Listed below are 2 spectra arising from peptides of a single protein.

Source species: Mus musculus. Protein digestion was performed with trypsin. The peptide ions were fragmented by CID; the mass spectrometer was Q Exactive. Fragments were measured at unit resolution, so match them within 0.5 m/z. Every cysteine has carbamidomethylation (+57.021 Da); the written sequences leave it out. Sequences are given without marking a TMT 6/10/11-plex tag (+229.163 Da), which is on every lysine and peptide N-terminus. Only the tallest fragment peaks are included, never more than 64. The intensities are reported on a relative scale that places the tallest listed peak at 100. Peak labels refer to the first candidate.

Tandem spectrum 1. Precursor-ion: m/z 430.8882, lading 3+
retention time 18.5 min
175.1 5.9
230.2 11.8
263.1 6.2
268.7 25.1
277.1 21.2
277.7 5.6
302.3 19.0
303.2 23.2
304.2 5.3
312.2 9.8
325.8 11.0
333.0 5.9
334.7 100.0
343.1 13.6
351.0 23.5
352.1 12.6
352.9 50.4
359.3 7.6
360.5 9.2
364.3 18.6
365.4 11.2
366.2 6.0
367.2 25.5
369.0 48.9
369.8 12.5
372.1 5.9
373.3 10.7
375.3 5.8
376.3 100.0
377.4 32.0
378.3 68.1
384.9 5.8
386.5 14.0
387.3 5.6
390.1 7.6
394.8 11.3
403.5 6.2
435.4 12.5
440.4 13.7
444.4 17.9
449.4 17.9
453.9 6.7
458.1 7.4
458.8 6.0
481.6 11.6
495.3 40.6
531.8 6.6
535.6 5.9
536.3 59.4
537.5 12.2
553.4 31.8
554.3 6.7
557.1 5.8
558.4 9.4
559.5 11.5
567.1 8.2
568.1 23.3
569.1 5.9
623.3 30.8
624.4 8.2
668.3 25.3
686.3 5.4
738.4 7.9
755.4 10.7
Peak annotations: 376.3: y1, 536.3: y2, 623.3: y3, 312.2: y3^2, 738.4: y4, 369.8: y4^2, 367.2: b1, 553.4: b3, 277.1: b3^2, 668.3: b4, 334.7: b4^2, 755.4: b5, 378.3: b5^2, 458.1: b6^2, 359.3: y1-17, 325.8: b4-18^2, 449.4: b6-18^2, 377.4: y1 iso1, 537.5: y2 iso1, 554.3: b3 iso1, 624.4: y3 iso1
Peptide: HGEDSCK
P(correct): 99%
Lower-ranked matches: n/a

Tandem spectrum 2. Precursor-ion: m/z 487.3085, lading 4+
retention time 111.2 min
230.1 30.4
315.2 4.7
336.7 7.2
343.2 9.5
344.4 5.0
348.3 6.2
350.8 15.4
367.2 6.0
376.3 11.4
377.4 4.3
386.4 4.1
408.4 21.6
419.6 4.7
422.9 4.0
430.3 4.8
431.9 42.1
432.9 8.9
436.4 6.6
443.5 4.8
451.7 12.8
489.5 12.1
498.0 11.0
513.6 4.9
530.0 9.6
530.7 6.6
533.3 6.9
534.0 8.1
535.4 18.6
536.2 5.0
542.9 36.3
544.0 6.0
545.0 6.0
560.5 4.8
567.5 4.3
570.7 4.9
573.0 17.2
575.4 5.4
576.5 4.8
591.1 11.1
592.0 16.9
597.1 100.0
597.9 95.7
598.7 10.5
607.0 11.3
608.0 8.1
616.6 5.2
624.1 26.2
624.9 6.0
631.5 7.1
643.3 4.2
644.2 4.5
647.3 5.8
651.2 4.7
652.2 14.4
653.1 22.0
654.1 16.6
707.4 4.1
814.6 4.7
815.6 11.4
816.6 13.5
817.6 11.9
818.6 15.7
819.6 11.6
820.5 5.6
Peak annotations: 376.3: y1, 431.9: y3^2, 489.5: y4^2, 575.4: y6^2, 624.1: y7^2, 343.2: b1, 350.8: b2^2, 542.9: b6^2, 534.0: b6-18^2, 315.2: a1
Peptide: IKPGDDEKK
P(correct): 99%
Lower-ranked matches: n/a

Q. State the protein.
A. Titin (Ttn, A2ASS6).